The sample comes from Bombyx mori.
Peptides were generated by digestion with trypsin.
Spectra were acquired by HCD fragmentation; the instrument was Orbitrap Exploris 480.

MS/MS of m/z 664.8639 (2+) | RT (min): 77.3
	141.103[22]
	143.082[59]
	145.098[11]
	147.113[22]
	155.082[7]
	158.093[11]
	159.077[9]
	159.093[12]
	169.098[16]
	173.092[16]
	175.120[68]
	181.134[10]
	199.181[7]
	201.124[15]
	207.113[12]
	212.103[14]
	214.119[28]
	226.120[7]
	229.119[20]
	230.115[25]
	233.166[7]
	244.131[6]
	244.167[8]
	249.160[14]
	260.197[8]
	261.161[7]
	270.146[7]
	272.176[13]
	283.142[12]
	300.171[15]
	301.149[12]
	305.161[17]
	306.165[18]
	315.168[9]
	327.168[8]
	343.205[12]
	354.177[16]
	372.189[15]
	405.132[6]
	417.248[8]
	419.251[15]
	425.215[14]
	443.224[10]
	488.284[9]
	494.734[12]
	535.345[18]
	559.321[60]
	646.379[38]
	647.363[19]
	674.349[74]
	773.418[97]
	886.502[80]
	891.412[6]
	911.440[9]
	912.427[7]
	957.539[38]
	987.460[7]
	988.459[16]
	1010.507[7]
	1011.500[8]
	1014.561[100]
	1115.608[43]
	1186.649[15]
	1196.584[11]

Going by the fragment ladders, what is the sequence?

The precursor appears at m/z 664.8639 with charge 2+; its neutral mass is 1327.713 Da.

y ladder as read from the C-terminus, with water plus a proton (19.018) as the base:
y1 175.120: +156.102 = R
y3 417.248: +242.128 = a gap, perhaps E + L/I, or K + N
y4 488.284: +71.036 = A
y5 559.321: +71.037 = A
y6 674.349: +115.028 = D
y7 773.418: +99.069 = V
y8 886.502: +113.084 = L/I
y9 957.539: +71.037 = A
y10 1014.561: +57.022 = G
y11 1115.608: +101.047 = T
y12 1186.649: +71.041 = A
Gap from the last y ion to MH+: 142.07 = maybe A + A

b series read N-terminus first; origin at a proton (1.007):
b2 143.082: +142.075 = maybe A + A
b3 214.119: +71.037 = A
b4 315.168: +101.049 = T
b5 372.189: +57.021 = G
b6 443.224: +71.035 = A

These steps get as far as (142.075 Da)ATGALVDAA(242.128 Da)R, leaving the gaps open. I and L are not distinguished.

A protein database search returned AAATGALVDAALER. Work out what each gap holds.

142.075: AA, 142.074 by calculation
242.128: LE, 242.127 by calculation
Whole peptide: calculated 1327.710 Da, measured 1327.713.

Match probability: 0.99
Peaks accounted for:
mz,ion
175.12,y1+
417.25,y3+
488.28,y4+
559.32,y5+
674.35,y6+
773.42,y7+
886.50,y8+
957.54,y9+
1014.56,y10+
1115.61,y11+
1186.65,y12+
143.08,b2+
214.12,b3+
315.17,b4+
372.19,b5+
443.22,b6+
158.09,y1-NH3+
354.18,b5-H2O+
425.22,b6-H2O+
145.10,int AT-CO
155.08,int AT-H2O
159.08,int TG
173.09,int AT
212.10,int ATG-H2O
226.12,int AAT-H2O
230.12,int ATG
244.13,int AAT
301.15,int AATG